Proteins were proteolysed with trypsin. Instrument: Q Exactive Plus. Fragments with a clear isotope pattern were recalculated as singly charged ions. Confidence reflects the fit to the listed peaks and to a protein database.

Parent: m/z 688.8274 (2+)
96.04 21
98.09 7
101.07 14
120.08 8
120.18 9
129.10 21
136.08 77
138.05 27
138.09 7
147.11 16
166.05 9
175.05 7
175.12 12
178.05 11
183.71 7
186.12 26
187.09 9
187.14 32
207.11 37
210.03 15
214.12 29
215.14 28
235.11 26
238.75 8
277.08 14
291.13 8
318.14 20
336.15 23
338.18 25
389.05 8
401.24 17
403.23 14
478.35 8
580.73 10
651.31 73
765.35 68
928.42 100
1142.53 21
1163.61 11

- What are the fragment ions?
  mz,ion
136.08,Y immonium
175.12,y1
187.14,internal TL-CO
207.11,a2
215.14,internal TL
235.11,b2
318.14,b3-H2O
336.15,b3
338.18,y2
651.31,y5
765.35,y6
928.42,y7

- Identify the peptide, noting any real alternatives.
  YATLYNPSEYR 0.99

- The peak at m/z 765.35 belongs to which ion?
  m/z 765.35 is identified as y6, representing the last 6 residues (NPSEYR), charge 1+.

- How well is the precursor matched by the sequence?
  With a calculated m/z of 688.8277, the error comes to -0.4 ppm.

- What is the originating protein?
  Six-hairpin glycosidase (Fjoh_4086, A5FCH4), residues 322 to 332.

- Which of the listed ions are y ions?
  y1, y2, y5, y6 and y7.